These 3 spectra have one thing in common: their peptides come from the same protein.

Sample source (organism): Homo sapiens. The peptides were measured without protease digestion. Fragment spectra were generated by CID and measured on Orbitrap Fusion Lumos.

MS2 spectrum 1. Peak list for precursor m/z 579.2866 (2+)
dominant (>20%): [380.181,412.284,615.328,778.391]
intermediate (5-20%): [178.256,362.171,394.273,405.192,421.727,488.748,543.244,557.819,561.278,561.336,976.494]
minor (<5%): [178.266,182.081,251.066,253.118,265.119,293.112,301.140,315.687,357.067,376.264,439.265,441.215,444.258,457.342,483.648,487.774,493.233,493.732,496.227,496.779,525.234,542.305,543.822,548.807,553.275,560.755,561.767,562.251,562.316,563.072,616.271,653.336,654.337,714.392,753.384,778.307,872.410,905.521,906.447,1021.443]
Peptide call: RTM[Oxidation]PIYPTY
Probability: 99%
Explained peaks: 182.081 y1, 265.119 y2-H2O, 362.171 y3-H2O, 380.181 y3, 405.192 b3, 488.748 b8²⁺, 525.234 y4-H2O, 543.244 y4, 615.328 b5, 714.392 b6-CH4SO, 753.384 y6, 778.391 b6, 976.494 b8

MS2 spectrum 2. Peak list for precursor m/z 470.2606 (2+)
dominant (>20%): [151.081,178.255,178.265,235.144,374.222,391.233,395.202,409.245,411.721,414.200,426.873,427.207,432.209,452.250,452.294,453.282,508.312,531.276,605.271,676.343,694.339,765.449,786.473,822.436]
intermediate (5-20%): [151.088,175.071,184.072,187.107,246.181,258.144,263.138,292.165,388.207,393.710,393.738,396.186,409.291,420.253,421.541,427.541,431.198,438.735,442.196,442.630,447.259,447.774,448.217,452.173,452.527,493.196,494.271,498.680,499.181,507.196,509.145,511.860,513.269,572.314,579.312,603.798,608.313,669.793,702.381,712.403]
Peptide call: SSSGIVYKV
Probability: 99%
Explained peaks: 175.071 b2, 235.144 internal VY-CO, 246.181 y2, 258.144 internal SGI, 263.138 internal VY, 292.165 internal YK, 374.222 y7-H2O²⁺, 391.233 y3-H2O, 409.245 y3, 411.721 b8²⁺, 414.200 b5-H2O, 432.209 b5, 508.312 y4, 513.269 b6-H2O, 531.276 b6, 694.339 b7, 765.449 y7, 822.436 b8

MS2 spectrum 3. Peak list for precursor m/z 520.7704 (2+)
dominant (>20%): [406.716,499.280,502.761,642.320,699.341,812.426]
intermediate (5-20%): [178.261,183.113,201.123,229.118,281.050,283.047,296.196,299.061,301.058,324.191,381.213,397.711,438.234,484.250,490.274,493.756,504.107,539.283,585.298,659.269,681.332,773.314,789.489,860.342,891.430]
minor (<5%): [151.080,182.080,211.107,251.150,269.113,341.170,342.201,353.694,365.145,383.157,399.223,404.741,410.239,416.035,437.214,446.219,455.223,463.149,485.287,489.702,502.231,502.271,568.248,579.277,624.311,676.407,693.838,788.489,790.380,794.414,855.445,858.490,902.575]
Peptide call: EVIGGTNHTL
Probability: 99%
Explained peaks: 201.123 a2, 211.107 b2-H2O, 229.118 b2, 324.191 b3-H2O, 341.170 y7-H2O²⁺, 342.201 b3, 381.213 b4-H2O, 397.711 y8-H2O²⁺, 399.223 b4, 406.716 y8²⁺, 438.234 b5-H2O, 446.219 b9-H2O²⁺, 455.223 b9²⁺, 484.250 y4, 539.283 b6-H2O, 585.298 y5, 624.311 y6-H2O, 642.320 y6, 681.332 y7-H2O, 699.341 y7, 790.380 b8-H2O, 794.414 y8-H2O, 812.426 y8, 891.430 b9-H2O

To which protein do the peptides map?
NFX1-type zinc finger-containing protein 1 (ZNFX1, Q9P2E3).